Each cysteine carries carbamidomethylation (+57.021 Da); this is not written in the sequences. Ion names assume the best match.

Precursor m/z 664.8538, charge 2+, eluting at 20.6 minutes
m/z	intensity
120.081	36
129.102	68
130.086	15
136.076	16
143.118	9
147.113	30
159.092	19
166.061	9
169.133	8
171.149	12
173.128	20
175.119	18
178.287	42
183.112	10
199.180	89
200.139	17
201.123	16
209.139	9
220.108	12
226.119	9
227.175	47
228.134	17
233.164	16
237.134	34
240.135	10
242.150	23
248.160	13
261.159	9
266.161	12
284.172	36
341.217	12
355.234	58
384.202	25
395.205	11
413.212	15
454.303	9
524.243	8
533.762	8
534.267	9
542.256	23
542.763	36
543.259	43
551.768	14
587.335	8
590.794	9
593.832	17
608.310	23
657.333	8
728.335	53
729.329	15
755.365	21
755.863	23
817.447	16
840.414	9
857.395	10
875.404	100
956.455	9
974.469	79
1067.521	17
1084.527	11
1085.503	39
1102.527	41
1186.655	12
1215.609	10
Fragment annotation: 875.40 is y6, 199.18 is a2, 974.47 is y7, 129.10 is y1-H2O, 355.23 is b3, 728.34 is y5, 227.18 is b2, 543.26 is y8-NH3^2+, 1102.53 is y8, 1085.50 is y8-NH3, 284.17 is y2, 542.76 is y8-H2O^2+, 120.08 is imm. F, 147.11 is y1, 542.26 is y4, 242.15 is int. LQ, 608.31 is y9^2+, 159.09 is imm. W, 228.13 is int. QV, 200.14 is int. QV-CO, 413.21 is y3, 130.09 is y1-NH3, 551.77 is y8^2+, 266.16 is y2-H2O, 341.22 is int. LQV, 395.21 is y3-H2O, 1084.53 is y8-H2O, 1215.61 is y9, 857.40 is y6-H2O, 454.30 is b4, 956.46 is y7-H2O, 524.24 is y4-H2O
Best candidate: ILQVFWEEHK, probability 0.99
Mass error: +0.4 ppm
Intensity explained: 68%
Protein's organism: Mus musculus
Neutral mass: 1327.693 Da

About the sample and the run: The sample material stems from Mus musculus. Sample details: material: chromatoid body from testis; genotype: control (Smg6 floxed, Ngn3-Cre negative); extract: DDX4 immunoprecipitation (chromatoid body isolation). The proteins were cleaved with trypsin. Instrument = LTQ Orbitrap Elite; fragmentation = HCD.